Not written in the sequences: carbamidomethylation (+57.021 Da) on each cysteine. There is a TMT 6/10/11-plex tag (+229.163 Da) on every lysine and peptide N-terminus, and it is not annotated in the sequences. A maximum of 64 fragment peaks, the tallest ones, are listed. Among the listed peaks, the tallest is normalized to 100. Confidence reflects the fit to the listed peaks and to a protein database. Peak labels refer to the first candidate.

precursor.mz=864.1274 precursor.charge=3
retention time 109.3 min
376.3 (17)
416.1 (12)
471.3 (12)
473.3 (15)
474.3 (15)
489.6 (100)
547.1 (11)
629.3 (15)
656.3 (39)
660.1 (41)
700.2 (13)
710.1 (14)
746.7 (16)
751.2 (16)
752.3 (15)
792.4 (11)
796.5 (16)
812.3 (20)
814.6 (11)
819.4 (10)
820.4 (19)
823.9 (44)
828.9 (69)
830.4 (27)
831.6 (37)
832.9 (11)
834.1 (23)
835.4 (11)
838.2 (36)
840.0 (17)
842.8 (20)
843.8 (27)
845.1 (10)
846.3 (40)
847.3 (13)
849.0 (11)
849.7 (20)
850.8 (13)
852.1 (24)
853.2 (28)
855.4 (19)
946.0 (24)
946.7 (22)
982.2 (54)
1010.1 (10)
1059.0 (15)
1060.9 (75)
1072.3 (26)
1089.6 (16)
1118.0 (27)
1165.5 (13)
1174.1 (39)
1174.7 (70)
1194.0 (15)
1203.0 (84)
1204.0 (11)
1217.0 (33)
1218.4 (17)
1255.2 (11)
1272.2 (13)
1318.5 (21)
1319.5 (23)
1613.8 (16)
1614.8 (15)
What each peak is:
- 830.4: y3+
- 489.6: y4++
- 1318.5: y7+
- 660.1: y7++
- 710.1: y8++
- 796.5: y10++
- 1059.0: y15++
- 751.2: b5+
- 852.1: b6+
- 834.1: b6-H2O+
- 376.3: y1+ or b5++
Likeliest peptide: EDGGYTFTATPEDFPKK (prob. 99%)
PTMs: only the fixed ones; Formula: C110[13C]12H183N22[15N]3O36; Calculated monoisotopic mass: 2589.3571 Da; Bonds covered: 8 of 16; Source protein: Transducin beta-like protein 2 (TBL2, Q9Y4P3); Measured neutral mass: 2589.360 Da; Order taken from the database: E1-D2, G3-Y5, T8-A9, P11-D13, P15-K17

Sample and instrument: The sample derives from Homo sapiens. Sample details: run type: fraction series; material: hiPSC-derived pancreatic endocrine cells and adult pancreatic islets (mixed in TMT pool); extract: basic pH reversed-phase peptide fraction. Protein digestion was performed with trypsin. Fragmentation by CID; spectra measured on Orbitrap Fusion. Fragment masses are of low resolution, good to about 0.5 m/z.